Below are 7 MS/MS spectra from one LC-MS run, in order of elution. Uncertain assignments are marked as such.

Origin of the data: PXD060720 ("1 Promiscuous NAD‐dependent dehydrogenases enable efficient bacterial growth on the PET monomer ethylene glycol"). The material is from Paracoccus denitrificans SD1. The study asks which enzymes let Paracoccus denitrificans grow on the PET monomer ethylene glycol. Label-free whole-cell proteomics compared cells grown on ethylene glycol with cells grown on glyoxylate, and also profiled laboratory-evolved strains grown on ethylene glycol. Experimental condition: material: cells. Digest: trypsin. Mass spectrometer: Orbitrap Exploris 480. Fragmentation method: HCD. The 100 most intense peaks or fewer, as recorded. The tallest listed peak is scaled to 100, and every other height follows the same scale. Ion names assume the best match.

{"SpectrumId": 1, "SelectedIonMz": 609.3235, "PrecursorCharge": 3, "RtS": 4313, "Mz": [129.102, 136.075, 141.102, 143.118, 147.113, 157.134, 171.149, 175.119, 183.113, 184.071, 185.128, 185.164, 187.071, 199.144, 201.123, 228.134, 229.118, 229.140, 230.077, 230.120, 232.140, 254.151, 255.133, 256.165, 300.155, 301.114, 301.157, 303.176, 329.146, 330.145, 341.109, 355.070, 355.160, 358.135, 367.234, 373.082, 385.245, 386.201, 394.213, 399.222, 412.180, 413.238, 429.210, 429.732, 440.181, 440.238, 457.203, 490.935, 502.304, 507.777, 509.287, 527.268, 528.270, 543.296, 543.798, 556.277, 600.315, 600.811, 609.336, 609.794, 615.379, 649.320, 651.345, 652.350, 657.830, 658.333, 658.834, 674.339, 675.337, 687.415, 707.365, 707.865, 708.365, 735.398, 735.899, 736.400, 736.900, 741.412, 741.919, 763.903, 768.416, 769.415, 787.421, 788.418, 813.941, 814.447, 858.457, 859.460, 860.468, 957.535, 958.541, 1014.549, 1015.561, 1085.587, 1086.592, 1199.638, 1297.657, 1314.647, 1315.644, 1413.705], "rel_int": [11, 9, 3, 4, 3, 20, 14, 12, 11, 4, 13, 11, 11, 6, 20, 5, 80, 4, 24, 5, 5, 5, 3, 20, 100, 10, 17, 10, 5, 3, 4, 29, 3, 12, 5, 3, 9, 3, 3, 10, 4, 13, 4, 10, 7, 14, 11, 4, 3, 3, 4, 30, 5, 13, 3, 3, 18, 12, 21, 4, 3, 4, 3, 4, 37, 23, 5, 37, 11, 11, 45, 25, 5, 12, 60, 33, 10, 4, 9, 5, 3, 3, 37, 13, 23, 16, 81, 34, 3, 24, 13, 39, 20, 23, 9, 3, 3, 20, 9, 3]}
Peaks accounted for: none made
First choice: unassigned

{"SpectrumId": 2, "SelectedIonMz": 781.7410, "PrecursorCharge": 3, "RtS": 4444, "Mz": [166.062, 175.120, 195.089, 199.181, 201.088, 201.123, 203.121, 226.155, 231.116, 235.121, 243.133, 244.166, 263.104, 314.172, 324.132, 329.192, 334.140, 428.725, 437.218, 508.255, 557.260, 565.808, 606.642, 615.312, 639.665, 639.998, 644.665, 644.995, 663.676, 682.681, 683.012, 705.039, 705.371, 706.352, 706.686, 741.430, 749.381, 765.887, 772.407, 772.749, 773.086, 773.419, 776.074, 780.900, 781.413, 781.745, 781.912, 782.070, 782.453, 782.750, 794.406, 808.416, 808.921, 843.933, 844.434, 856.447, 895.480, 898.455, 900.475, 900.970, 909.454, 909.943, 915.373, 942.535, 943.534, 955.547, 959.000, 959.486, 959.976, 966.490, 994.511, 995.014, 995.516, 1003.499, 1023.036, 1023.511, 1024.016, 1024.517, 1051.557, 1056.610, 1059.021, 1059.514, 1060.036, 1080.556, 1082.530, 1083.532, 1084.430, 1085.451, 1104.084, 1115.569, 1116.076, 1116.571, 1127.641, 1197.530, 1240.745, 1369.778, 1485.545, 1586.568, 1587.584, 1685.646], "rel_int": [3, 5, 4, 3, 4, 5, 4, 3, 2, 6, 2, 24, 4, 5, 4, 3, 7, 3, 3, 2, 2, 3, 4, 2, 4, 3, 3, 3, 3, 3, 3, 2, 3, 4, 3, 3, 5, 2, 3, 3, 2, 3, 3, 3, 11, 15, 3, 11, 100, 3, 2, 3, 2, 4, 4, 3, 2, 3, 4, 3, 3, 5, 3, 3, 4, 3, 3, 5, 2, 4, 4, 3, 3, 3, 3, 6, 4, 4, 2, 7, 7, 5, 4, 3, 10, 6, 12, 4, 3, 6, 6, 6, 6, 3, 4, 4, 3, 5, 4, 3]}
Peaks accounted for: none made
First choice: no confident match

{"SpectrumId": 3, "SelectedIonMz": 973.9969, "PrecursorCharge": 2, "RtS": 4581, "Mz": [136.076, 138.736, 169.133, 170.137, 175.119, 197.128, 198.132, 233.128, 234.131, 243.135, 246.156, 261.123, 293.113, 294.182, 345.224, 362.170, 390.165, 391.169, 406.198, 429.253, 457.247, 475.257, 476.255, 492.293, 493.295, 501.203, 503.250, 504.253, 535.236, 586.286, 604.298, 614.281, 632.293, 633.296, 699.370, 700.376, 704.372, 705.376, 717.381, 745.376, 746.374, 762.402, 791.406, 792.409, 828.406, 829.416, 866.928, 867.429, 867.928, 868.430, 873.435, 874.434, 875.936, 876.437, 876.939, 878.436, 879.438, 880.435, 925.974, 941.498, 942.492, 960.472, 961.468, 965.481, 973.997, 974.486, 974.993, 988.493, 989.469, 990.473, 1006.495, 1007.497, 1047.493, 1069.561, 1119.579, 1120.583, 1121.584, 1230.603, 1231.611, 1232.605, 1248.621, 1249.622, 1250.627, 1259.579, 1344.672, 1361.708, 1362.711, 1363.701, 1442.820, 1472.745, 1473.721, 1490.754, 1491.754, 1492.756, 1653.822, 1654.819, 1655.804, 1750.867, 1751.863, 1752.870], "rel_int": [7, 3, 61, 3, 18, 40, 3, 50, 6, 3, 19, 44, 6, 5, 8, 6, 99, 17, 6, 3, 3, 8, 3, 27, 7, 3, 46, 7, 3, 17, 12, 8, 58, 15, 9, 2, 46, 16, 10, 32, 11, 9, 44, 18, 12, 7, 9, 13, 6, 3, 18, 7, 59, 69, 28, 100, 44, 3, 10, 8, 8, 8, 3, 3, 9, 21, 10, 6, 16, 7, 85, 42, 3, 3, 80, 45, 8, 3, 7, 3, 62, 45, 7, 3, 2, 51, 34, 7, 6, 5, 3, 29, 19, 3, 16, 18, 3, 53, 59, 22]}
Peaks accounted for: none made
First choice: none found

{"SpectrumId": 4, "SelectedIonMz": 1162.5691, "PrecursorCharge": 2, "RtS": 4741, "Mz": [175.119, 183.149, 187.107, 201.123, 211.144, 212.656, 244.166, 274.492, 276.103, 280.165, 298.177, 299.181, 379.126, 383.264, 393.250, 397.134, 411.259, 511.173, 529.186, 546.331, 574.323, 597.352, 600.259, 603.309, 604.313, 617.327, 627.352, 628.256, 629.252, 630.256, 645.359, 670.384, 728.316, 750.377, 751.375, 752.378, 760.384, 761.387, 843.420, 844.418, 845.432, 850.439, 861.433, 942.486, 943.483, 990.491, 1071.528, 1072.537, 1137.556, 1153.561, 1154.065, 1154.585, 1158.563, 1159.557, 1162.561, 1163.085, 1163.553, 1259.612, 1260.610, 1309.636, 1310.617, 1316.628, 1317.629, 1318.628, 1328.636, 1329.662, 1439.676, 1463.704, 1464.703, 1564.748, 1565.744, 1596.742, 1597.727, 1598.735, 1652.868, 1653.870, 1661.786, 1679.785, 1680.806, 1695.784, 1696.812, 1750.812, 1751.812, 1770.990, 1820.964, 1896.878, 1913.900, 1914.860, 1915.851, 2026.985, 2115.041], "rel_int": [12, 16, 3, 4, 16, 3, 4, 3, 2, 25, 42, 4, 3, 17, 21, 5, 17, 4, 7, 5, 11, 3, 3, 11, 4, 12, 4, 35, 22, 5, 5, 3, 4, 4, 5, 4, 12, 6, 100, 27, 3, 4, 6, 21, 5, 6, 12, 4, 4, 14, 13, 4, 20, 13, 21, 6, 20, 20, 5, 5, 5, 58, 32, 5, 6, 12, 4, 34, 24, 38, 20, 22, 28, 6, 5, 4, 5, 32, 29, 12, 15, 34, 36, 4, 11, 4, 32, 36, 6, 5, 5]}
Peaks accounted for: none made
First choice: none found

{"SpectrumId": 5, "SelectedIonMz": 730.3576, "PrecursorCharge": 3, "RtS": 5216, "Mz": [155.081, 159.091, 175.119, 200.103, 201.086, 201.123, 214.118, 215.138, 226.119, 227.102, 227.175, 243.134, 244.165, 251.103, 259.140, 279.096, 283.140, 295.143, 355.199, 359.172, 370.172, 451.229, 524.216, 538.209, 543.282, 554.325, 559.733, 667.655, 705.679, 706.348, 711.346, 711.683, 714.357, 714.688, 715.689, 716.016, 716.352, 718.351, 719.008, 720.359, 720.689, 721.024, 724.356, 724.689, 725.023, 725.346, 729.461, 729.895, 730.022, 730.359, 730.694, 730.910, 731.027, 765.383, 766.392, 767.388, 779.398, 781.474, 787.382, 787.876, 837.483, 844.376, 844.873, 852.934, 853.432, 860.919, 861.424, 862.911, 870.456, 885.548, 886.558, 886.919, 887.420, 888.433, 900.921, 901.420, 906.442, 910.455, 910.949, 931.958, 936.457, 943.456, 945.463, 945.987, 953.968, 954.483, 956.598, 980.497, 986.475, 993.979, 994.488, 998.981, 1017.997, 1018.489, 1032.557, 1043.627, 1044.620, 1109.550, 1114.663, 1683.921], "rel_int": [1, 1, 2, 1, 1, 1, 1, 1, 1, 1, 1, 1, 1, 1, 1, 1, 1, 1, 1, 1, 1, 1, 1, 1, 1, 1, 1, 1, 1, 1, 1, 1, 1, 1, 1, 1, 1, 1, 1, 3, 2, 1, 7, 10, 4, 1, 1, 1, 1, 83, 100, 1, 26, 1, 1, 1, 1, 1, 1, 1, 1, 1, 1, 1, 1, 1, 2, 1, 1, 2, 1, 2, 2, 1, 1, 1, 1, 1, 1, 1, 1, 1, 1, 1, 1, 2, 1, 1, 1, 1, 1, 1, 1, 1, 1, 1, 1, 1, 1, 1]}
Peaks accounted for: none made
First choice: unknown

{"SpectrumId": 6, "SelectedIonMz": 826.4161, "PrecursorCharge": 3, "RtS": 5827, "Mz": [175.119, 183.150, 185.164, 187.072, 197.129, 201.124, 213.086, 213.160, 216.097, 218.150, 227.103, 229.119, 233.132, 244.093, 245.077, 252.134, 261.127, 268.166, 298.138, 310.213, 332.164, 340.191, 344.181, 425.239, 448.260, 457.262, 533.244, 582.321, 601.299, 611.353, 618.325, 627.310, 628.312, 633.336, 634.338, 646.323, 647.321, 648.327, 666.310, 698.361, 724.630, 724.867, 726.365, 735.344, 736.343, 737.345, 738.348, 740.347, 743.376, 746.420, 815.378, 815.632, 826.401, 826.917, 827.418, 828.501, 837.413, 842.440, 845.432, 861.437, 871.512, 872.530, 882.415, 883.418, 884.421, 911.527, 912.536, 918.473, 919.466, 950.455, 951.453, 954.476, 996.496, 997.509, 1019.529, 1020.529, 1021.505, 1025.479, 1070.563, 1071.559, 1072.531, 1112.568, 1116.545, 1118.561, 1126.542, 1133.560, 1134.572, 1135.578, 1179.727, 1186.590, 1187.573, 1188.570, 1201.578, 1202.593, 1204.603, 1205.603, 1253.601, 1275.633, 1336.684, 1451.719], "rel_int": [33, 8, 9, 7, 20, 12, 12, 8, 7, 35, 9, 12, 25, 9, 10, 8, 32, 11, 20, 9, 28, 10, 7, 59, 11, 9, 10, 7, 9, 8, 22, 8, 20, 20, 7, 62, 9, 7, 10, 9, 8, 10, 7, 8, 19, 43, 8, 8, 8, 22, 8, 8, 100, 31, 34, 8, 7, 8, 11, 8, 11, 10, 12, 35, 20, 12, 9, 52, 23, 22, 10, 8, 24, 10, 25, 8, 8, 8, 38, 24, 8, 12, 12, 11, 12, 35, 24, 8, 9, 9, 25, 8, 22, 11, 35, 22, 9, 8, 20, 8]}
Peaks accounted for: none made
First choice: unknown

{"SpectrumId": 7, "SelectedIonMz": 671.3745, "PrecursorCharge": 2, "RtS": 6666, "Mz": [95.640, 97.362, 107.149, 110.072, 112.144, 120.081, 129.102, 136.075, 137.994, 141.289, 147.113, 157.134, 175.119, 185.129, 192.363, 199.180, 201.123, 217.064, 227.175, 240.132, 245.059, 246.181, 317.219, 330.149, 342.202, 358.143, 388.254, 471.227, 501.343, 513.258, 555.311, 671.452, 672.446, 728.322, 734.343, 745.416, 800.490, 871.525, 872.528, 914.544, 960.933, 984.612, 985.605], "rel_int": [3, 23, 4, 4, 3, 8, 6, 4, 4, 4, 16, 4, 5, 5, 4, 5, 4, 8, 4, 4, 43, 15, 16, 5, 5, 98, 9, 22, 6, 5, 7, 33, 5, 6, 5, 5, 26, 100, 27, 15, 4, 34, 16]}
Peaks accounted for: none made
First choice: no peptide assigned